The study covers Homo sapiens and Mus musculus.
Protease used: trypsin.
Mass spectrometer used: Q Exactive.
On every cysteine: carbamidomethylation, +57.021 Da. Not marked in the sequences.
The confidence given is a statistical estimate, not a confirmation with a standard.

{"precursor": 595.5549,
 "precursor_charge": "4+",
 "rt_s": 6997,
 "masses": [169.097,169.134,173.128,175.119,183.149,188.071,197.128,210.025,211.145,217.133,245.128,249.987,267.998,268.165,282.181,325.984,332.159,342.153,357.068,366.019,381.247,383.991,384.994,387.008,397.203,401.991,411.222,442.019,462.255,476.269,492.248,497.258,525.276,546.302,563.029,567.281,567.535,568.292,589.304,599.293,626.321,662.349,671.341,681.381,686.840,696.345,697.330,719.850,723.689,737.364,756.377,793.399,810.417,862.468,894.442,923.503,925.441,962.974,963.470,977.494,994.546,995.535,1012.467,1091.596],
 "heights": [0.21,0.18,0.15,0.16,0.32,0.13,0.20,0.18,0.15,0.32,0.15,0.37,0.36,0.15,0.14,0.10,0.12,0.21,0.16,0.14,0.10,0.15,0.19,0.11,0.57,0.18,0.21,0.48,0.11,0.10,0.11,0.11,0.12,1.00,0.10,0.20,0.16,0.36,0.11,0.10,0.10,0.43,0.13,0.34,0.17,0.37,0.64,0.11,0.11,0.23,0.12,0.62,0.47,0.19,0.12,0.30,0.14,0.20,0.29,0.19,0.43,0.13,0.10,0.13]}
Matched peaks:
342.153,y(2)
599.293,y(5)
696.345,y(6)
793.399,y(7)
397.203,y(7)^2
894.442,y(8)
723.689,y(19)^3
211.145,b(2)
962.974,b(18)^2
567.281,y(10)-18^2
183.149,a(2)
332.159,internal PFS
589.304,internal PPSGLH
671.341,internal PPFSLE
963.470,b(18)^2 isotope
Proposed peptides: {"IPPFSLESNKDEKTPPSGLHW": 0.90}
PTMs: none
Intensity explained: 25%
Probable co-eluting peptide: GDARPAEIDSLWEISK, 3+, precursor 596.30. Ions: y(4) 476.269, y(5) 662.349, b(7) 697.330, y(7) 862.468, b(9) 925.441, y(8) 977.494, b(10) 1012.467